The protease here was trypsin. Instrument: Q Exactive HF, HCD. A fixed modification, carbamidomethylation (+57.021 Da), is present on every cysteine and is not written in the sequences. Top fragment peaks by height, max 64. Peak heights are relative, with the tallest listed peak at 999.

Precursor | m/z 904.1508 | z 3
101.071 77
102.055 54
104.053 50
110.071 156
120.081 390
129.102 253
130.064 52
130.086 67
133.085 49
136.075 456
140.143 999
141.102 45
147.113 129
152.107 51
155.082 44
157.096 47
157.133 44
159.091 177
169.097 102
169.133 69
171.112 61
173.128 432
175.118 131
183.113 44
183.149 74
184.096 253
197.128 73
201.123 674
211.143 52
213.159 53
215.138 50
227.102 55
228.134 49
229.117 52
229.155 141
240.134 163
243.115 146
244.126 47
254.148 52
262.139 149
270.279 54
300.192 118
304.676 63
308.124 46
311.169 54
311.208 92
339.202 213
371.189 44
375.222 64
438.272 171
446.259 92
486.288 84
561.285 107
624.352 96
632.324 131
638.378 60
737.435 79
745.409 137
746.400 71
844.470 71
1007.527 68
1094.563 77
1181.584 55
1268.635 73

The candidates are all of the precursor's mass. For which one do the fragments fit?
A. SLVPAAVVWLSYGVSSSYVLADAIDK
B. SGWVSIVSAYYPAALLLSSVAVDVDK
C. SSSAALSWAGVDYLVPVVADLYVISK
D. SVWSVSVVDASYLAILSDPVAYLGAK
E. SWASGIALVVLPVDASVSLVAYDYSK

SLVPAAVVWLSYGVSSSYVLADAIDK, option A. b and y ions matched to peaks: 15 for A, 3 for B, 1 for C, 2 for D and 1 for E.

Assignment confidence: confident, 99%
What each peak is: 129.10 -> y1-18, 130.09 -> y1-17, 136.08 -> Y immonium, 147.11 -> y1, 159.09 -> W immonium, 173.13 -> a2, 183.11 -> b2-18, 201.12 -> b2, 240.13 -> internal PAA, 244.13 -> y2-18, 262.14 -> y2, 300.19 -> b3, 308.12 -> internal SYG, 339.20 -> internal VPAA, 371.19 -> internal LADA, 375.22 -> y3, 438.27 -> internal PAAVV, 446.26 -> y4, 561.29 -> y5, 624.35 -> internal PAAVVW, 632.32 -> y6, 638.38 -> b7, 745.41 -> y7, 844.47 -> y8, 1007.53 -> y9, 1094.56 -> y10, 1181.58 -> y11, 1268.64 -> y12